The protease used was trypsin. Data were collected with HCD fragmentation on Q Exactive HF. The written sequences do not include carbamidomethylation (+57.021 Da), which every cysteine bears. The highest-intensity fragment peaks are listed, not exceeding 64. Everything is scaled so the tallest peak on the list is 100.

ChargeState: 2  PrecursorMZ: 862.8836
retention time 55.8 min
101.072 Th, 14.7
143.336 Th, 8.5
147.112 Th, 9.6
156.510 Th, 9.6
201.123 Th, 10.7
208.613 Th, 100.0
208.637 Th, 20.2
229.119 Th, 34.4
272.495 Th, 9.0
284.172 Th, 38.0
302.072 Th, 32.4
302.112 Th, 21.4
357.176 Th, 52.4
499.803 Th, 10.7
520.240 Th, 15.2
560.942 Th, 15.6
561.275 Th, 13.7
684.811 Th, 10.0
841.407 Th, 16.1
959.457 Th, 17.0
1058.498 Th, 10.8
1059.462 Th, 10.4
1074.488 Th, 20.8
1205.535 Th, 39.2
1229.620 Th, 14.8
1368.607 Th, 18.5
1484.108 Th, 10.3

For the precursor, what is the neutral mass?
The calculation (m/z − 1.00728) × 2 returns 1723.753 Da.

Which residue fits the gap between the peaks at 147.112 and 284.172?
Measured gap 137.060 versus residue mass 137.059: a match to histidine (H).

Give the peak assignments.
147.112 y1 +K | 284.172 y2 +H | 959.457 y9 | 1074.488 y10 +D | 1205.535 y11 +M | 1368.607 y12 +Y | 684.811 y12^2 | 229.119 b2 +VE | 357.176 b3 +Q | 520.240 b4 +Y | 201.123 a2 | 101.072 immonium Q

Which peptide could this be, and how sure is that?
VEQYMDSGAVDM(+15.99)VHK (0.99)

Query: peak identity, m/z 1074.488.
The identity of the m/z 1074.488 peak is y10: the last 10 residues (DSGAVDMVHK), charge 1+.

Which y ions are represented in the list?
y1, y2, y9, y10, y11 and y12.

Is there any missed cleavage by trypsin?
No missed sites.